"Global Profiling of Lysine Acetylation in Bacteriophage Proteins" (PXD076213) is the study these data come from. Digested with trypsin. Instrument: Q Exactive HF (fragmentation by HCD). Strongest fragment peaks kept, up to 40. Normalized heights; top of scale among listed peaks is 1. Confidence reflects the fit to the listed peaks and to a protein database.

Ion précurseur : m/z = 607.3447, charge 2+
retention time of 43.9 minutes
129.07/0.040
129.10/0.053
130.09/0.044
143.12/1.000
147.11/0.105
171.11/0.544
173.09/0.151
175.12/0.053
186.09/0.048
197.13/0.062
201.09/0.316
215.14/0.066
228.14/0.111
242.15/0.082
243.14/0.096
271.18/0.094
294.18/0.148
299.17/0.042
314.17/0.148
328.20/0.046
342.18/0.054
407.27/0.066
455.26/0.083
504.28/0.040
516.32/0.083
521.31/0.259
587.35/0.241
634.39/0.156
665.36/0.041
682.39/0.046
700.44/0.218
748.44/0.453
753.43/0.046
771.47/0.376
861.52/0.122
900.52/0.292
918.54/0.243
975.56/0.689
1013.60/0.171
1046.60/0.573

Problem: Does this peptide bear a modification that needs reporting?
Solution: The answer is no.

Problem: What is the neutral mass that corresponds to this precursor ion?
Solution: 1212.675 Da, found by subtracting 1.00728 from the m/z and multiplying the difference by 2.

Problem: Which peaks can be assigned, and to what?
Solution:
y1 +R: 175.12
y4 +EVL: 516.32
y5 +A: 587.35
y5^2: 294.18
y6 +L: 700.44
y7 +A: 771.47
y8 +E: 900.52
y9 +L: 1013.60
b2 +AE: 201.09
b3 +L: 314.17
y2-NH3: 271.18
a2: 173.09

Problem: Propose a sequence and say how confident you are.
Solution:
  AELEALAEVLR, 0.99

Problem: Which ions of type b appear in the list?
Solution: b2 and b3.

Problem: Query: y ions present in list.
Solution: y1, y4, y5, y6, y7, y8 and y9.